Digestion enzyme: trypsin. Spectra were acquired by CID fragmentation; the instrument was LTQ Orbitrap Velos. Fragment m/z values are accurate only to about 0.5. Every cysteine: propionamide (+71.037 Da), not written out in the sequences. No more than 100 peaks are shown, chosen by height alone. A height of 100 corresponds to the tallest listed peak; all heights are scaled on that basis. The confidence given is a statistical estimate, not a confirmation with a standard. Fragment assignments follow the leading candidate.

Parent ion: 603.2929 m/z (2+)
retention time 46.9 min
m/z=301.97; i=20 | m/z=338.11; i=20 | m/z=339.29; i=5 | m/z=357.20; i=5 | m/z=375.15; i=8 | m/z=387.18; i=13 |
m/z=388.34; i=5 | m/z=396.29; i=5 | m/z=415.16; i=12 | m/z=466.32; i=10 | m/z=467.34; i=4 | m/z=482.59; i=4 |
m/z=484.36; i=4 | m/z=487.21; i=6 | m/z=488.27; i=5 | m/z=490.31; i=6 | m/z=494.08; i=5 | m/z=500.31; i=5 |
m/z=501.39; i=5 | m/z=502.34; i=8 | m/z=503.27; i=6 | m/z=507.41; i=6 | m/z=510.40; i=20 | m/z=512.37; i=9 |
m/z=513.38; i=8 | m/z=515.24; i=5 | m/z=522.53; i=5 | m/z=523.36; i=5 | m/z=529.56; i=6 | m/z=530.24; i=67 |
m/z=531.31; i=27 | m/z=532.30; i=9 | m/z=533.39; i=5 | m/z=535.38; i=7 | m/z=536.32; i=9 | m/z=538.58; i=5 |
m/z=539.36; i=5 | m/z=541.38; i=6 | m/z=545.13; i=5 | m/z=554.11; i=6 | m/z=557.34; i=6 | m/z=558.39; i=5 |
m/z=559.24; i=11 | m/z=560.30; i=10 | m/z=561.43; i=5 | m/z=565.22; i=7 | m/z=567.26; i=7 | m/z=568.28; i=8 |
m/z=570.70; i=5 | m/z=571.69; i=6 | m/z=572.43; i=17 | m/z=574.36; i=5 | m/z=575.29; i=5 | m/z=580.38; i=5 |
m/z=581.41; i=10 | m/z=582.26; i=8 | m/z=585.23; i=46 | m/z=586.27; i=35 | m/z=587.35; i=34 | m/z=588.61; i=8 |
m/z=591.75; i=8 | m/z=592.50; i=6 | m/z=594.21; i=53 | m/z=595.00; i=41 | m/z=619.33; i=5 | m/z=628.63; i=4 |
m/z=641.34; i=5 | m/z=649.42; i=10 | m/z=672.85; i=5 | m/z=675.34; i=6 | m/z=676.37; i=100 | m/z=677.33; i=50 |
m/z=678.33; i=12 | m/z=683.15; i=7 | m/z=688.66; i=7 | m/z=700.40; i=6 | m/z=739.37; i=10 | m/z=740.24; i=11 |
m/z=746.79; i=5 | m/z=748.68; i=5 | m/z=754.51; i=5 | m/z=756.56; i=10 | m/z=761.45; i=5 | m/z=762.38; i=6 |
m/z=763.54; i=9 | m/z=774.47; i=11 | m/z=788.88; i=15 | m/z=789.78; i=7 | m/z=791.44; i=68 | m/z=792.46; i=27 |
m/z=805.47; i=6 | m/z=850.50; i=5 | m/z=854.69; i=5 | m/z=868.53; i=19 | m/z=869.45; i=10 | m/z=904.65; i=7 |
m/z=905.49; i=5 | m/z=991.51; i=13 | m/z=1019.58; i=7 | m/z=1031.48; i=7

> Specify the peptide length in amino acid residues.
The peptide is 10 residues long.

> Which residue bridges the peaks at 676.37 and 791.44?
Observed difference: 115.07. Matching residue: aspartate (D). Residue mass: 115.03.

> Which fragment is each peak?
- 338.11: y2
- 466.32: y3
- 676.37: y5
- 791.44: y6
- 1019.58: y8
- 510.40: y8(2+)
- 301.97: b3
- 415.16: b4
- 530.24: b5
- 740.24: b7
- 868.53: b8
- 1031.48: b9
- 387.18: a4
- 594.21: p-18(2+)
- 531.31: b5 iso1
- 677.33: y5 iso1
- 792.46: y6 iso1
- 869.45: b8 iso1

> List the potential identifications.
  ADDLDPLQYR, probability 99%

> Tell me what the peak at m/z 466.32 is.
The peak at m/z 466.32 belongs to y3, i.e. the last 3 residues (QYR), charge 1+.